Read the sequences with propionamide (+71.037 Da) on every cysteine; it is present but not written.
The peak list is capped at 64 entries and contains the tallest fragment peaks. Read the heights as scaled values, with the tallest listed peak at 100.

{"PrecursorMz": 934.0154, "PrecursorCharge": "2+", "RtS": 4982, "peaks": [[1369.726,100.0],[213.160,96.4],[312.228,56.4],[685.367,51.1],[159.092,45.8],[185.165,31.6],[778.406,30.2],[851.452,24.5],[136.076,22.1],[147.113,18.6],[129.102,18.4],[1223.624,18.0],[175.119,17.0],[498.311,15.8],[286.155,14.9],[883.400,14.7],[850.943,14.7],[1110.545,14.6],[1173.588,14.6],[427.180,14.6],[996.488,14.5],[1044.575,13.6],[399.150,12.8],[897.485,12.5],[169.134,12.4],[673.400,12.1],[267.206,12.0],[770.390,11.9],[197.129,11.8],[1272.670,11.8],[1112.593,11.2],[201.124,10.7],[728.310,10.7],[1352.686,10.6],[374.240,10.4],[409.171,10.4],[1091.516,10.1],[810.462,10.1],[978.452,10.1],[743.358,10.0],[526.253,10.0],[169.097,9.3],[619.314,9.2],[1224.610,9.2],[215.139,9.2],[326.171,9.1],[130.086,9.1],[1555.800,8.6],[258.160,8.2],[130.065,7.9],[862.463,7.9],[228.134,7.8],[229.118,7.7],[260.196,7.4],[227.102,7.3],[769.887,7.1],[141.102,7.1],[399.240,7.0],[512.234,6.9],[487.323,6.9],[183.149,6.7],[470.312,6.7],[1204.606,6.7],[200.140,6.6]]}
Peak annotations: 129.102 is y1-H2O, 130.086 is y1-NH3, 147.113 is y1, 159.092 is imm(W), 169.134 is int PV-CO, 185.165 is a2, 197.129 is int PV, 200.140 is int LN-CO, 201.124 is int VE-CO, 213.160 is b2, 228.134 is int LN, 229.118 is int VE, 258.160 is int VW-CO, 260.196 is y2, 286.155 is int VW, 312.228 is b3, 326.171 is int PVE, 374.240 is y3, 399.240 is int LVW, 470.312 is a4, 487.323 is y4, 498.311 is b4, 673.400 is y5, 685.367 is y11++, 769.887 is y12-NH3++, 770.390 is y12-NH3++ isotope, 778.406 is y12++, 810.462 is y6, 897.485 is y7, 1272.670 is y10, 1352.686 is y11-NH3, 1369.726 is y11, 1555.800 is y12
Candidates:
1. VLVWPVEFSHWLNIK 99%
PTMs: none
Theoretical neutral mass: 1866.0192 Da
Error: -1.6 ppm
Explained intensity: 65%
Residues whose order the peaks leave open: V1-L2, V6-F8

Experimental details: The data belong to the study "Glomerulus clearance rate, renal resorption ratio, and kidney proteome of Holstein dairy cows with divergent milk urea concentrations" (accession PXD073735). This one is from Bos taurus. Protease for the digest: trypsin. The measurements were made on Q Exactive HF.